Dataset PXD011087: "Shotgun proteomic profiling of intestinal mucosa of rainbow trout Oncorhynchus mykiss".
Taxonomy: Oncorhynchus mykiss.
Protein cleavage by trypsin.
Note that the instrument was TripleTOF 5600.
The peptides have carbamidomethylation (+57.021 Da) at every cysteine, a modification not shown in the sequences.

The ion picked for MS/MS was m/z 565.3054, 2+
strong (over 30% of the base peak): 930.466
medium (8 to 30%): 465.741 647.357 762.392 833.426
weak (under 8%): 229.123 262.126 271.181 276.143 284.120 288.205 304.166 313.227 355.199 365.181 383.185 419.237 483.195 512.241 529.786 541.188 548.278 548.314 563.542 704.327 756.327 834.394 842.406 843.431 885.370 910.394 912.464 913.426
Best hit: AKPADVEMLR
Estimated confidence: 0.99
Alternative assignments: none close
PTMs: none | Molecular formula: C48H84N14O15S | Precursor error: +0.1 ppm | Backbone bonds with an ion: 8 of 9 | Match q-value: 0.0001 | Residues the ladder does not order: L9-R10
Interpreted peaks: y2-NH3 = 271.181; y2 = 288.205; y3 = 419.237; y8++ = 465.741; y9++ = 529.786; y4 = 548.278; y5 = 647.357; y6 = 762.392; y7 = 833.426; b8 = 842.406; y8-H2O = 912.464; y8 = 930.466